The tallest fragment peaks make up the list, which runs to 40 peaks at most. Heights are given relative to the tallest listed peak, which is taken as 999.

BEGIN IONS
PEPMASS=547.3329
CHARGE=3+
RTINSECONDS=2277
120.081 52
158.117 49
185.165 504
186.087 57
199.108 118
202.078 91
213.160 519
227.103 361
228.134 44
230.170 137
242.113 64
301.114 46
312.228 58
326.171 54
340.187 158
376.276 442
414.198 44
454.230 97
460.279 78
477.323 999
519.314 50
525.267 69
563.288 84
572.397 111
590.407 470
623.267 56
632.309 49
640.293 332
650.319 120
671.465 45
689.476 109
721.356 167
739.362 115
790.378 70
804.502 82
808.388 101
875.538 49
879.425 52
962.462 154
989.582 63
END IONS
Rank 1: LVVPEINADVLTK[TMT6plex]
Reliability: firm, 99%
Mods: a TMT 6/10/11-plex tag on K13 | Theoretical neutral mass: 1638.9759 Da | Share of listed intensity explained: 79% | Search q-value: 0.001 | Measured neutral mass: 1638.977 Da | Order not fixed by the main ion series: L1-V2, P4-I6
Peak assignments:
ion	m/z
y1 +K[TMT6plex]	376.276
y2 +T	477.323
y3 +L	590.407
y4 +V	689.476
y5 +D	804.502
y6 +A	875.538
y7 +N	989.582
b2 +LV	213.160
b3 +V	312.228
y3-H2O	572.397
y4-H2O	671.465
a2	185.165
int. NA	186.087
int. PE-CO	199.108
int. PE	227.103
int. IN	228.134
int. NAD	301.114
int. VPE	326.171
int. PEI	340.187
int. INAD	414.198
int. PEIN	454.230
int. PEINA	525.267
int. PEINAD	640.293
intact tag	230.170

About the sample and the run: The material is from Chryseobacterium sp. P567. Recorded for this sample: strain: WX1; material: cells; time: 24 h; medium: doxycycline degradation medium. Protein digestion was performed with trypsin. Precursors were fragmented using HCD; instrument: Orbitrap Exploris 480.